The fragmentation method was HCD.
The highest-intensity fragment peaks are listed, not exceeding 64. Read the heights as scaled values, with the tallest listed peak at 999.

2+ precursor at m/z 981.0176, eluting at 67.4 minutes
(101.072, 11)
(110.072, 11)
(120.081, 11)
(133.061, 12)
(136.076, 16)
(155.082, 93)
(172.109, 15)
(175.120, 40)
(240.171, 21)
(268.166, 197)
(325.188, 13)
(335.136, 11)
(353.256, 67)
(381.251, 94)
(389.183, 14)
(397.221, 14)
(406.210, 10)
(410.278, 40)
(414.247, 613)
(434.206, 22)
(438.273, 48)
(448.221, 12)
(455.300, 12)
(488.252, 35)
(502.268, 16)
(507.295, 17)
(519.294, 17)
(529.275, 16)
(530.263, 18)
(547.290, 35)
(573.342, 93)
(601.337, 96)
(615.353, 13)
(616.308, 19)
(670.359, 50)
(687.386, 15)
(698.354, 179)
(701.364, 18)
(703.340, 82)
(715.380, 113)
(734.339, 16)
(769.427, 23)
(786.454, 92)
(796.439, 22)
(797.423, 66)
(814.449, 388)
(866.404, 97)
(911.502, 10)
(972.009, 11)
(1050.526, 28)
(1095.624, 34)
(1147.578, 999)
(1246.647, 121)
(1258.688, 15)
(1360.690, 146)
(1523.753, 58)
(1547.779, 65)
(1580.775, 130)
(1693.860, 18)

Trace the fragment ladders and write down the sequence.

Given a precursor m/z of 981.0176 and a charge of 2+, the neutral mass equals 1960.021 Da.

Series: y; read from: C-terminus; start: water plus a proton (19.018):
y1 175.120: +156.102 = R
y 414.247: +239.127 = an unread stretch
y 529.275: +115.028 = D
y 616.308: +87.033 = S
y 703.340: +87.032 = S
y 866.404: +163.064 = Y
y 1050.526: +184.122 = tentatively A + L/I, order unknown
y 1147.578: +97.052 = P
y 1246.647: +99.069 = V
y 1360.690: +114.043 = N
y 1523.753: +163.063 = Y
y 1580.775: +57.022 = G
y 1693.860: +113.085 = L/I
Between the last y ion and the whole peptide (MH+): 267.17 = an unread stretch

b series, read from the N-terminus, beginning at a proton (1.007):
b2 155.082: +154.075 = tentatively G + P, order unknown
b3 268.166: +113.084 = L/I
b4 381.251: +113.085 = L/I
b5 438.273: +57.022 = G
b6 601.337: +163.064 = Y
b7 715.380: +114.043 = N
b8 814.449: +99.069 = V
b9 911.502: +97.053 = P
b11 1095.624: +184.122 = tentatively A + L/I, order unknown
b12 1258.688: +163.064 = Y
b 1547.779: +289.091 = tentatively C(+57.02) + E, order unknown

Together the steps give [154.075]LLGYNVP[184.122]YSSD[239.127]R, with each open stretch written as its mass. I and L are not distinguished.

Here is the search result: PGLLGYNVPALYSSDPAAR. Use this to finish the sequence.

- PG: calculated 154.074, observed 154.075
- AL: calculated 184.121, observed 184.122
- PAA: calculated 239.127, observed 239.127
The peptide's calculated mass is 1960.005 Da.

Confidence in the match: 99%
Assigned peaks: [(136.076, "imm Y"), (155.082, "b2+"), (175.120, "y1+"), (240.171, "a3+"), (268.166, "b3+"), (335.136, "int GYN"), (353.256, "a4+"), (381.251, "b4+"), (397.221, "y4-NH3+"), (410.278, "a5+"), (414.247, "y4+"), (434.206, "int GYNV"), (438.273, "b5+"), (448.221, "int LGYN"), (529.275, "y5+"), (573.342, "a6+"), (601.337, "b6+"), (616.308, "y6+"), (687.386, "a7+"), (698.354, "b7-NH3+"), (703.340, "y7+"), (715.380, "b7+"), (786.454, "a8+"), (796.439, "b8-H2O+"), (797.423, "b8-NH3+"), (814.449, "b8+"), (866.404, "y8+"), (911.502, "b9+"), (972.009, "parent-H2O++"), (1050.526, "y10+"), (1095.624, "b11+"), (1147.578, "y11+"), (1246.647, "y12+"), (1258.688, "b12+"), (1360.690, "y13+"), (1523.753, "y14+"), (1547.779, "b15+"), (1580.775, "y15+"), (1693.860, "y16+")]